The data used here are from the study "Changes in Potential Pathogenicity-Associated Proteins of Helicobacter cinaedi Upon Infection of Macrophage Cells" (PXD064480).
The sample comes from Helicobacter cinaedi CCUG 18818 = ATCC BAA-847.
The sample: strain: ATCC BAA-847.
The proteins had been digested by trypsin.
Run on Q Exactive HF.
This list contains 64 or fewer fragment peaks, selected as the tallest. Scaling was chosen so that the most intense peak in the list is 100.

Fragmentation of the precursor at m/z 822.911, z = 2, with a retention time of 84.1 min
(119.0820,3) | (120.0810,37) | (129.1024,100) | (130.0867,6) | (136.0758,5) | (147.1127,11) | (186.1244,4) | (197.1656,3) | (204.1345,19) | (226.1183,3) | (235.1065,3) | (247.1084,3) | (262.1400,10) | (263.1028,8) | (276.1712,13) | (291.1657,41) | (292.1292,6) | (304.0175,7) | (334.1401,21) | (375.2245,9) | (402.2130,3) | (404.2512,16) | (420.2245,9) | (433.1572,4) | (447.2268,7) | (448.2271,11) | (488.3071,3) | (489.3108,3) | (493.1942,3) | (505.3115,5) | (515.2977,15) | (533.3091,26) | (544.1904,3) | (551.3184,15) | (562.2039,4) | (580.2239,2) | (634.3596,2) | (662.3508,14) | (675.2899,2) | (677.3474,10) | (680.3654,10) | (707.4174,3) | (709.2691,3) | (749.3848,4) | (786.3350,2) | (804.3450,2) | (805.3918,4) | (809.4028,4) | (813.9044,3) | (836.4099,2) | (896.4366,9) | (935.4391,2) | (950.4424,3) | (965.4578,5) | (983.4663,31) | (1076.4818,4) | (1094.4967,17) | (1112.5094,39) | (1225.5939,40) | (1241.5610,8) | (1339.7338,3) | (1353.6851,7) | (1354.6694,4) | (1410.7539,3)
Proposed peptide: SGFKLESSEEFLSGK [firm]
Mods: none
Calculated monoisotopic mass: 1643.8043 Da
Intensity explained: 80%
Precursor neutral mass: 1643.807 Da
Stretches of unproven order: S1-F3
Labelled peaks:
  120.0810 imm. F
  129.1024 y1-H2O
  130.0867 y1-NH3
  147.1127 y1
  186.1244 y2-H2O
  204.1345 y2
  276.1712 int FK
  291.1657 y3
  292.1292 b3
  402.2130 b4-H2O
  404.2512 y4
  420.2245 b4
  433.1572 int ESSE
  493.1942 int SEEF
  505.3115 a5
  515.2977 b5-H2O
  533.3091 b5
  551.3184 y5
  634.3596 a6
  662.3508 b6
  677.3474 y12 2+
  680.3654 y6
  749.3848 b7
  809.4028 y7
  813.9044 precursor-H2O 2+
  836.4099 b8
  896.4366 y8
  965.4578 b9
  983.4663 y9
  1076.4818 b10-H2O
  1094.4967 b10
  1112.5094 y10
  1225.5939 y11
  1241.5610 b11
  1353.6851 y12